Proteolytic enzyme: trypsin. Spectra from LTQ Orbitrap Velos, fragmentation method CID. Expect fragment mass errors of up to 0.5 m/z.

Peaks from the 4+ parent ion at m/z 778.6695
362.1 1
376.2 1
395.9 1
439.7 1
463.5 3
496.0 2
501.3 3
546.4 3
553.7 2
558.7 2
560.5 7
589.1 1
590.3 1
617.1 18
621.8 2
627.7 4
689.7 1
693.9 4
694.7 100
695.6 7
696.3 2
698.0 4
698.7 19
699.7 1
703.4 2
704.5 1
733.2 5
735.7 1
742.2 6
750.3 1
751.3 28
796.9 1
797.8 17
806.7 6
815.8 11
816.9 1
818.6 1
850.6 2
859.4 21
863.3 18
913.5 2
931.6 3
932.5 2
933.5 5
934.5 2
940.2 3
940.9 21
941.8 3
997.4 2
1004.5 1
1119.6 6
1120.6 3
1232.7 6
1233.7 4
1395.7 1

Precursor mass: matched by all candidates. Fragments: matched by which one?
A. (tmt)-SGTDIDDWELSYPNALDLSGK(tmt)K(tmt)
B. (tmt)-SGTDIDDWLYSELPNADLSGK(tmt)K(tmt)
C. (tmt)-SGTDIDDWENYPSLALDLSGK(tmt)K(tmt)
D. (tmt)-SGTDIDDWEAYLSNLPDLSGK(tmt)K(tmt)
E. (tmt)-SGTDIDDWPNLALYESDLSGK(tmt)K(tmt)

Candidate B. In terms of matched b and y ions, the counts are 17 for A, 25 for B, 15 for C, 16 for D and 14 for E.

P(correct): 99%
Identified fragments:
- 694.7: y9²⁺
- 751.3: y10²⁺
- 859.4: y12²⁺
- 940.9: y13²⁺
- 698.7: b10²⁺
- 617.1: b9²⁺
- 863.3: b13²⁺
- 797.8: b12-H2O²⁺ or y17-H2O³⁺
- 815.8: y11²⁺
- 1119.6: b8
- 1232.7: b9
- 933.5: b7
- 627.7: y13³⁺
- 1233.7: b9 isotope
- 1120.6: b8 isotope
- 931.6: y13-H2O²⁺
- 934.5: b7 isotope
- 997.4: y14²⁺